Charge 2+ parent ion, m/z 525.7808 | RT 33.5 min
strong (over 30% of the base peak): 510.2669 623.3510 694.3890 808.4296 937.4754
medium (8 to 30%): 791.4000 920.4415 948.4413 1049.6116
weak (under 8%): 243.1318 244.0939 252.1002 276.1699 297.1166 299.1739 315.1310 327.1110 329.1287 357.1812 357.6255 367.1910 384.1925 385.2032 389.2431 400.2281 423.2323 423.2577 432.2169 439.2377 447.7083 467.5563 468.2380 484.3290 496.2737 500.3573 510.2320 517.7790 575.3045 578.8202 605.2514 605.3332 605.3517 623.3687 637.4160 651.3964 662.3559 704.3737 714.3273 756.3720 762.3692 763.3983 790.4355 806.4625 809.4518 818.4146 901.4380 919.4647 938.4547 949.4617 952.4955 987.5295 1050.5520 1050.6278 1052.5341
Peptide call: IENALSFTR
Estimated probability: 99%
Modifications: none
Calculated mass: 1049.5506 Da
Backbone bonds with an ion: 7 of 8
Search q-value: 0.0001
Protein: Type IV secretion system putative lipoprotein virB7 (bamD, A0A3M7TCI3)
Position in protein: 226-234
Organism: Chryseobacterium nematophagum
Residues the ladder does not order: T8-R9
Labelled peaks: 243.1318: b2, 244.0939: int(EN), 276.1699: y2, 297.1166: int(ENA-H2O), 299.1739: int(NAL), 315.1310: int(ENA), 357.1812: b3, 423.2323: y3, 510.2669: y4, 605.3332: y5-H2O, 623.3510: y5, 694.3890: y6, 791.4000: y7-NH3, 808.4296: y7, 919.4647: y8-H2O, 920.4415: y8-NH3, 937.4754: y8, 1050.5520: p

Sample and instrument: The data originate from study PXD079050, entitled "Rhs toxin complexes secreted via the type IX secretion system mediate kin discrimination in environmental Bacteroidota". The sample material stems from Chryseobacterium nematophagum. Experimental condition: material: culture supernatant (secreted proteins); time: overnight culture; extract: TCA precipitation. Proteolysis: trypsin. The peptides were measured on timsTOF HT.